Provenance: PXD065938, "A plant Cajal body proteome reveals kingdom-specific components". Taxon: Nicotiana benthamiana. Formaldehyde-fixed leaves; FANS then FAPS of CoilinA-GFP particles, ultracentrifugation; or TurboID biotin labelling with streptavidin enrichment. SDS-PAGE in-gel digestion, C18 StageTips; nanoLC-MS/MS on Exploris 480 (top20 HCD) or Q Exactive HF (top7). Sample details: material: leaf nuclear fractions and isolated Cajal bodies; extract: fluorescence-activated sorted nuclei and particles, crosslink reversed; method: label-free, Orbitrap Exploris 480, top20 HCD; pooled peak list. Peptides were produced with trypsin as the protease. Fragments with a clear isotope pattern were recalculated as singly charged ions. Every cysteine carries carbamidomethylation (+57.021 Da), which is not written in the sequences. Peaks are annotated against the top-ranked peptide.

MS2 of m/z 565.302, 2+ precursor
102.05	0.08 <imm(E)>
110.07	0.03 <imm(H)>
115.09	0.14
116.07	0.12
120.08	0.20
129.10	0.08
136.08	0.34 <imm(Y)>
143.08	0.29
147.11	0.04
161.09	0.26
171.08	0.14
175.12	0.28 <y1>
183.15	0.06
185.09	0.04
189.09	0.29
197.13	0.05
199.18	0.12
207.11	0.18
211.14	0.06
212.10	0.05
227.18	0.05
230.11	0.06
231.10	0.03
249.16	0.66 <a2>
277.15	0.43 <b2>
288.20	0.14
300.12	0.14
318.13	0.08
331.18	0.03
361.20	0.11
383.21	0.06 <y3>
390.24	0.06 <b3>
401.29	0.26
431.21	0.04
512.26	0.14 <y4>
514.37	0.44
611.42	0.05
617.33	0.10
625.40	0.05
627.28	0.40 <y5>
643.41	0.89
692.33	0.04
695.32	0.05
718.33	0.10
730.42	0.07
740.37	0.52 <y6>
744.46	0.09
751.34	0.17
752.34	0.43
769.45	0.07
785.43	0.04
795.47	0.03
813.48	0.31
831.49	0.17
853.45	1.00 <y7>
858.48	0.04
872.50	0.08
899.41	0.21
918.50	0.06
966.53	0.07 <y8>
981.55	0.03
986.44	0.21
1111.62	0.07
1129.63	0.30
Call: YIIIDEAHR [near certain]
Mods: none
Elemental formula: C51H80N14O15
Calculated mass: 1128.5928 Da
Matched intensity: 36%
Bond coverage: 7 of 8
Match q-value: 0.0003
Measured neutral mass: 1128.589 Da
Order not fixed by the main ion series: A7-H8